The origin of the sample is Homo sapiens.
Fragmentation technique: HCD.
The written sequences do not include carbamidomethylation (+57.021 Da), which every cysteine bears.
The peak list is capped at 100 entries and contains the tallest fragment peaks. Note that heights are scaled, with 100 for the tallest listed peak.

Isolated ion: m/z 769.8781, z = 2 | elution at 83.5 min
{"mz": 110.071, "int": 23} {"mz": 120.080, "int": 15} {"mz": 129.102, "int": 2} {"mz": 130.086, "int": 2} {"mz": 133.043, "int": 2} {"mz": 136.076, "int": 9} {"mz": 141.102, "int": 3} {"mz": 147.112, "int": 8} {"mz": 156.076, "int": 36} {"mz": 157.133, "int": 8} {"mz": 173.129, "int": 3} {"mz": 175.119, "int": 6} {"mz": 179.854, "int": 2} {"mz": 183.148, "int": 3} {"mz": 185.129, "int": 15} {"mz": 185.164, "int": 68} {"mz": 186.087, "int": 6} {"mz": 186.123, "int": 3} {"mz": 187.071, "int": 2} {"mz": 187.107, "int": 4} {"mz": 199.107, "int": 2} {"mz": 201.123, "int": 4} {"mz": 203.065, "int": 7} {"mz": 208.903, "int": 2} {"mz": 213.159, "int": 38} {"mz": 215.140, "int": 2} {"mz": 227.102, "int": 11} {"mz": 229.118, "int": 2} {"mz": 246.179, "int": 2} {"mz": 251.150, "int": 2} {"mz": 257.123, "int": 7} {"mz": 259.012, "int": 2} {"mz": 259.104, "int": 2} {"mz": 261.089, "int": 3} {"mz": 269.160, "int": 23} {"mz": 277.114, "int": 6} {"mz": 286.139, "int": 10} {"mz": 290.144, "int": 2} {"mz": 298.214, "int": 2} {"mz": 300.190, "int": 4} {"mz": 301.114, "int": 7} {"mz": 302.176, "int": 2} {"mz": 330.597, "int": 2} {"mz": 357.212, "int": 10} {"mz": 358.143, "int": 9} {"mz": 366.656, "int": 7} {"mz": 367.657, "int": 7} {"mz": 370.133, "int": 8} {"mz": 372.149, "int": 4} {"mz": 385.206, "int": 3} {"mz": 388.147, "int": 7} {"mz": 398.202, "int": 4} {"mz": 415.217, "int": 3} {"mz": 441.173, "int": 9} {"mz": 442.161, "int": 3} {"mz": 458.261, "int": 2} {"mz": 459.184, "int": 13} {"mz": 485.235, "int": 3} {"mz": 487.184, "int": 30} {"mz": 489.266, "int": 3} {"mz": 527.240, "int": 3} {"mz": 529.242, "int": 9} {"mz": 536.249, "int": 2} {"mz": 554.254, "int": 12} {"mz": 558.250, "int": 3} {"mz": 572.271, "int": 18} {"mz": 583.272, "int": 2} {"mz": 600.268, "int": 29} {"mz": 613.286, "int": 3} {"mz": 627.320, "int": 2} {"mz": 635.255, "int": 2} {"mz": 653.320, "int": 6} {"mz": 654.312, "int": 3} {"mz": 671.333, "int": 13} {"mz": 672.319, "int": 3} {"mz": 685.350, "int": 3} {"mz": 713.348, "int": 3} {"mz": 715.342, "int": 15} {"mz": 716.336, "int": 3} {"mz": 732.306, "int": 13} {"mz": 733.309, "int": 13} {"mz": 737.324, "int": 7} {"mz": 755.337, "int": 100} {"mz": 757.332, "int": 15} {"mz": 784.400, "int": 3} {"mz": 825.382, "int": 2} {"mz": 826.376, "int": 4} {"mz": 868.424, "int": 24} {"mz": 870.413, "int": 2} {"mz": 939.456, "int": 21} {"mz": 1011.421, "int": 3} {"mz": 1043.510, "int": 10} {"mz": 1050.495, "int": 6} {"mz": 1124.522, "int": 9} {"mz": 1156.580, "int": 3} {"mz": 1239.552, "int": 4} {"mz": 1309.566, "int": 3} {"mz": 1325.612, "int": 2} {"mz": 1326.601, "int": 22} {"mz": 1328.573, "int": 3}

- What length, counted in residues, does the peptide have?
  14 residues long.

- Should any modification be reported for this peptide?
  No modification to report.

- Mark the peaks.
  110.07 (Imm-H), 156.08 (y1), 157.13 (internal-AL-CO), 185.13 (internal-AL), 185.16 (a2), 186.09 (internal-GQ), 187.11 (internal-VS), 199.11 (internal-PE-CO), 203.07 (internal-SD), 213.16 (b2), 227.10 (internal-PE), 251.15 (y2-H2O), 257.12 (internal-GQA), 261.09 (internal-EM), 269.16 (y2), 300.19 (b3), 301.11 (internal-DGQ), 358.14 (internal-PEM), 372.15 (internal-DGQA), 388.15 (internal-SDGQ), 398.20 (y3), 415.22 (b4), 487.18 (internal-PEME), 529.24 (y4), 554.25 (y10-NH3 2+), 583.27 (b6-NH3), 600.27 (internal-PEMEI), 653.32 (b7-H2O), 654.31 (b7-NH3), 671.33 (b7), 737.32 (y6-H2O), 755.34 (y6), 868.42 (y7), 939.46 (y8), 1050.50 (y9-NH3), 1239.55 (y11), 1309.57 (y12-NH3), 1326.60 (y12)

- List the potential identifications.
  LVSDGQALPEMEIH
Estimated confidence: 99%

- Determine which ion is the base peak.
  m/z: 755.337 | Ion: y6 | Description: the last 6 residues (PEMEIH), charge 1+